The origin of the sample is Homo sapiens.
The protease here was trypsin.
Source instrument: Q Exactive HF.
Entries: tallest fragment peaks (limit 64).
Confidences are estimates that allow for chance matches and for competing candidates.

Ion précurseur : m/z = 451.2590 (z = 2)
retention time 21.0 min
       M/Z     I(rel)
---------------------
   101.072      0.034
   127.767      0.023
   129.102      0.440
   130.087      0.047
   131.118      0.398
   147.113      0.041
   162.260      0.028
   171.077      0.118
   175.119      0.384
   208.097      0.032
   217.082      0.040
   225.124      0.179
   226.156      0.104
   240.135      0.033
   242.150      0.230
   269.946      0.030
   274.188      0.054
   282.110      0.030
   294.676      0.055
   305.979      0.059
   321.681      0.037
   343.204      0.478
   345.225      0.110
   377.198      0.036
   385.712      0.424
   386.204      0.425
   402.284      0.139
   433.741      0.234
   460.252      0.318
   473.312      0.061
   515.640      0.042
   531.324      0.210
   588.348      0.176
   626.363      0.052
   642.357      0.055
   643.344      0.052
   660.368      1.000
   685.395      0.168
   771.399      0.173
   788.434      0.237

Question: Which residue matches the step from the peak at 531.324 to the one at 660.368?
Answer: Gap of 129.044 observed, consistent with residue mass 129.043 for glutamate (E).

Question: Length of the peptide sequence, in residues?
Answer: 7 amino acid residues.

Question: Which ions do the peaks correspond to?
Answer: 175.119 y1; 274.188 y2; 402.284 y3; 531.324 y4; 660.368 y5; 788.434 y6; 242.150 b2; 642.357 y5-H2O; 643.344 y5-NH3; 321.681 y5-H2O 2+; 771.399 y6-NH3; 385.712 y6-H2O 2+; 386.204 y6-NH3 2+; 225.124 b2-NH3; 101.072 imm(Q)

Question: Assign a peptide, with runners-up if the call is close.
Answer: LQEEKVR
Confidence: 99%
Other candidates: none

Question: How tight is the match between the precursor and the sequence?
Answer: Error in ppm: +0.6 (calculated m/z 451.2587).

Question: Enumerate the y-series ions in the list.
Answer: y1, y2, y3, y4, y5 and y6.